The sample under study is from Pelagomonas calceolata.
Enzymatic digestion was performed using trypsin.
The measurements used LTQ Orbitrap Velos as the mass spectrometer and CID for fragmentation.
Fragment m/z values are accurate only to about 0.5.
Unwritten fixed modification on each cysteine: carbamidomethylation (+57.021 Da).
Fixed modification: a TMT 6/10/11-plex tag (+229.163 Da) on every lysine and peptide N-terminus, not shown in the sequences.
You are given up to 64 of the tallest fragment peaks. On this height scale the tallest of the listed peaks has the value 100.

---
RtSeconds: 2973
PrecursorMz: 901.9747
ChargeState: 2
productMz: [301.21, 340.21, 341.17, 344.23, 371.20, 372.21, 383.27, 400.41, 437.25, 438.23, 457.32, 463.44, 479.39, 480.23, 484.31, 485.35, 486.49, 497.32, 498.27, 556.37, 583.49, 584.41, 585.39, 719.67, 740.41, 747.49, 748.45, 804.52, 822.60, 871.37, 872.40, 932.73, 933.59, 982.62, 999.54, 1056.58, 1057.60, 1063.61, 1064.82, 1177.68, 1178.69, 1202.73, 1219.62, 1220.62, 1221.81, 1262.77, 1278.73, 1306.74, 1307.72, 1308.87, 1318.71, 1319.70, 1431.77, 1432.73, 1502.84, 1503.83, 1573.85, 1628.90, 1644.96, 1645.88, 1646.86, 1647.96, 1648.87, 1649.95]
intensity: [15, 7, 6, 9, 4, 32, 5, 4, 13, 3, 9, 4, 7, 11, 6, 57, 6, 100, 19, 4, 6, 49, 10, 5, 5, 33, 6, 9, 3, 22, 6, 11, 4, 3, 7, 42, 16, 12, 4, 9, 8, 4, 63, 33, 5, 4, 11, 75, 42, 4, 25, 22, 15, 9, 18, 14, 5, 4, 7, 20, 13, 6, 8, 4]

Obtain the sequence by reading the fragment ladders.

The precursor m/z of 901.9747 at charge 2+ translates to a neutral mass of 1801.935 Da.

From a start of water plus a proton (19.018), the y ions read from the C-terminal end:
y? 400.41: +381.39 = unidentified residues
y? 497.32: +96.91 = P
y? 740.41: +243.09 = a gap that could be D + Q, or E + N, or G + W, or R + S
y? 871.37: +130.96 = M
y? 999.54: +128.17 = Q
y? 1056.58: +57.04 = G
y? 1219.62: +163.04 = Y
y? 1318.71: +99.09 = V
y? 1431.77: +113.06 = L/I
y? 1502.84: +71.07 = A
Interval from the last y ion to the full peptide (MH+): 300.10 = A with the terminal +229.16

b fragments, read from the N-terminus, starting with one proton (1.007):
b1 301.21: +300.20 = A with the terminal +229.16
b2 372.21: +71.00 = A
b3 485.35: +113.14 = L/I
b4 584.41: +99.06 = V
b5 747.49: +163.08 = Y
b6 804.52: +57.03 = G
b7 932.73: +128.21 = Q
b8 1063.61: +130.88 = M
b9 1177.68: +114.07 = N
b10 1306.74: +129.06 = E
b? 1628.90: +322.16 = unidentified residues
Mass difference, last b ion to MH+ minus H2O: 156.03 = R

Joining the ladders at b 1628.90 and y 400.41: 225.36 = a gap that could be P + Q

These steps get as far as AALVYGQMNEP{225.36}R, leaving the gaps open. L is written for L/I.

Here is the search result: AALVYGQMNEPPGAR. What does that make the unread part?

225.36: PGA, 225.111 by calculation
Whole peptide: calculated 1801.935 Da, measured 1801.935.

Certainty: very strong, 99%
Matched peaks:
y5+	497.32
b10+	1306.74
y11+	1219.62
b3+	485.35
b4+	584.41
b10+ isotope	1307.72
y10+	1056.58
b5+	747.49
y11+ isotope	1220.62
b2+	372.21
y12+	1318.71
y8+	871.37
y12+ isotope	1319.70
y5+ isotope	498.27
y14+	1502.84
y10+ isotope	1057.60
b1+	301.21
y13+	1431.77
y14+ isotope	1503.83
b8+	1063.61
y5-NH3+	480.23
b7+	932.73
a10+	1278.73
b4+ isotope	585.39
y13+ isotope	1432.73
b6+	804.52
b9+	1177.68
a3+	457.32
a2+	344.23
b9+ isotope	1178.69
y5-H2O+	479.39
y9+	999.54
b5+ isotope	748.45
y8+ isotope	872.40
b3+ isotope	486.49
y4-NH3+	383.27
y7+	740.41
b7+ isotope	933.59
a4+	556.37
b14+	1628.90
y4+	400.41
y9-NH3+	982.62